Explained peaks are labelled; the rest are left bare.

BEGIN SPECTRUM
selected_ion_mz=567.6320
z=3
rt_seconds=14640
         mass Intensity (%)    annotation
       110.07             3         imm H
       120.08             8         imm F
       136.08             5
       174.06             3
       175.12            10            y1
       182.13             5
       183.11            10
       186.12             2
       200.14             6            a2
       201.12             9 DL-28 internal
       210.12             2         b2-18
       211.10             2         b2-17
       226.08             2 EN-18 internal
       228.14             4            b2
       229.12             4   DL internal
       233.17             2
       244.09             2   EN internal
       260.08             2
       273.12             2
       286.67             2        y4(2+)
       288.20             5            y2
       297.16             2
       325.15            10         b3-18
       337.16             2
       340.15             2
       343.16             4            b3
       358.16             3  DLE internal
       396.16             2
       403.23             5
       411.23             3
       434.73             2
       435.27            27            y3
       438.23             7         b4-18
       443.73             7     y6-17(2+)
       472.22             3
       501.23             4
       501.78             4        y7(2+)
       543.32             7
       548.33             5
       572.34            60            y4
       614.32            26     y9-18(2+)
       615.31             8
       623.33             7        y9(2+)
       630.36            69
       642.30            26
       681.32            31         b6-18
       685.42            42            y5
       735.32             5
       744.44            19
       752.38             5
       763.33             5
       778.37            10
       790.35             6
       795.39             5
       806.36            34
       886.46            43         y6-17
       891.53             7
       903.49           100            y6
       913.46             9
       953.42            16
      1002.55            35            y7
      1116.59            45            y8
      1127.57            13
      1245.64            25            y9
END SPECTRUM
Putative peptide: QVDLENVW[+31.9898]LHFIR
Confidence in the match: highly likely, 90%
Mods: dioxidation on W8
Monoisotopic mass: 1699.8682 Da
Precursor error: +3.5 ppm
Matched intensity: 64%
Source protein: Procollagen-lysine,2-oxoglutarate 5-dioxygenase 2 (PLOD2, O00469)
Residues: 615-627

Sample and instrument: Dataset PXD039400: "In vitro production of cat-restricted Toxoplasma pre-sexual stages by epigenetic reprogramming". The study covers Homo sapiens and Toxoplasma gondii RH. The proteins were cleaved with trypsin. Spectrometer: Q Exactive HF.